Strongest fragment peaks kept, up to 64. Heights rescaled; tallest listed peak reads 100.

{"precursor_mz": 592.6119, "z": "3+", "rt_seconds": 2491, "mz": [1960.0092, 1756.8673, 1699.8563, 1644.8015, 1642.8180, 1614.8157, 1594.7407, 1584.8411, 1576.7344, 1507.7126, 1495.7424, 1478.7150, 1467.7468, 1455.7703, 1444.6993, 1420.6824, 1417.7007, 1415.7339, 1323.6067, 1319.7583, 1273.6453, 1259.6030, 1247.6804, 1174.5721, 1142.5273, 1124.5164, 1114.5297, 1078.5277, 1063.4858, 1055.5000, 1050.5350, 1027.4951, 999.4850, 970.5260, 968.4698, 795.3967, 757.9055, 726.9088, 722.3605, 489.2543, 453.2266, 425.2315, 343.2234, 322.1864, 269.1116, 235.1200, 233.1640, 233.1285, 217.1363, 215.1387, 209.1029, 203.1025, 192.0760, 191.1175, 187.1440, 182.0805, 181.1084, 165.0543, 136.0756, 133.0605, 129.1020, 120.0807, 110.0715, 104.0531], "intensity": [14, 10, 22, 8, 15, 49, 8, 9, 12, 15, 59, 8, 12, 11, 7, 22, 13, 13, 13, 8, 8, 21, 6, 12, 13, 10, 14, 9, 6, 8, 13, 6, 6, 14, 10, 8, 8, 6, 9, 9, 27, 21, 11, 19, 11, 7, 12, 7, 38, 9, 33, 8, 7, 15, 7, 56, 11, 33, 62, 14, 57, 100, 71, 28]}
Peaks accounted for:
- 104.0531: M immonium
- 110.0715: H immonium
- 120.0807: F immonium
- 136.0756: Y immonium
- 181.1084: int AH-CO
- 182.0805: y1
- 209.1029: int AH
- 217.1363: a2
- 235.1200: int HP
- 269.1116: y2
- 322.1864: int LAH
- 425.2315: a4
- 453.2266: b4
- 722.3605: int PYGFTR
- 795.3967: y7-CH4SO
- 999.4850: y9-CH4SO
- 1063.4858: y9
- 1174.5721: b10
- 1259.6030: y11-CH4SO
- 1273.6453: b11
- 1323.6067: y11
- 1420.6824: b12
- 1507.7126: b13
- 1576.7344: b14-H2O
- 1594.7407: b14
First choice: MLAHPYGFTRVM(+15.99)SSY (0.99)
Mods: oxidation on M12
Formula: C80H118N20O22S2
Calculated monoisotopic mass: 1774.8171 Da
Precursor mass error: -1.8 ppm
Explained intensity: 53%
Cleavages seen: 7 of 14
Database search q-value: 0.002
Residues whose order the peaks leave open: M1-H4, P5-Y6, G7-R10

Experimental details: Organism of origin: Mus musculus. Enzyme: none (no digestion step). The instrument in this experiment was Q Exactive.